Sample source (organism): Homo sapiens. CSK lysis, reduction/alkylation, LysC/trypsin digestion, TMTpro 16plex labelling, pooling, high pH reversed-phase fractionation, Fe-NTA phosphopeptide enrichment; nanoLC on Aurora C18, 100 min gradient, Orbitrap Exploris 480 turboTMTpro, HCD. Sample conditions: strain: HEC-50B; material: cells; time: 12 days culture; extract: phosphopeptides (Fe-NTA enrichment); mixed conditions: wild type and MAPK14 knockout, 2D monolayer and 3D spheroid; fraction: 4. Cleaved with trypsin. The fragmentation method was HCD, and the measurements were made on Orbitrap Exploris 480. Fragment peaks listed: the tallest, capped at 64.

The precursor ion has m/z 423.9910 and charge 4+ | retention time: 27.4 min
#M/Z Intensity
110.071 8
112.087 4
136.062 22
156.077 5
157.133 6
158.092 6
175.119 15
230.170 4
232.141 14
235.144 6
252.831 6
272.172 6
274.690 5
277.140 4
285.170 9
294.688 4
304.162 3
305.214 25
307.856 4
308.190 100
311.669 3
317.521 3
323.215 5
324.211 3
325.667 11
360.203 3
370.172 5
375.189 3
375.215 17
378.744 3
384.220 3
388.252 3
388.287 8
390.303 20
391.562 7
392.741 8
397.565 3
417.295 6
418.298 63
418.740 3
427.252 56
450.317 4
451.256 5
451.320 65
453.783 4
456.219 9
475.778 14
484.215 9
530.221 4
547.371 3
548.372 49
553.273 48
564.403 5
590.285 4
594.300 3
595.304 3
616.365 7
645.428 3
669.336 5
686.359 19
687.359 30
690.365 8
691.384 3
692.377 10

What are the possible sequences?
{"[TMTpro]-RVSHS[Phospho]PPPK[TMTpro]": "98%"}

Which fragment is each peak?
110.071 (imm. H) | 112.087 (imm. R-NH3) | 274.690 (y2++) | 305.214 (tag ion) | 323.215 (y3++) | 324.211 (b3++) | 392.741 (b4++) | 427.252 (b5-H3PO4++) | 451.320 (y1+) | 475.778 (b6-H3PO4++) | 548.372 (y2+) | 645.428 (y3+)

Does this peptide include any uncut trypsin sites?
1, C-terminal to R1.

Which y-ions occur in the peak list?
y1, y2 and y3.

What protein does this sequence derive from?
Serine/arginine repetitive matrix protein 1 (SRRM1, Q8IYB3), residues 634 to 642.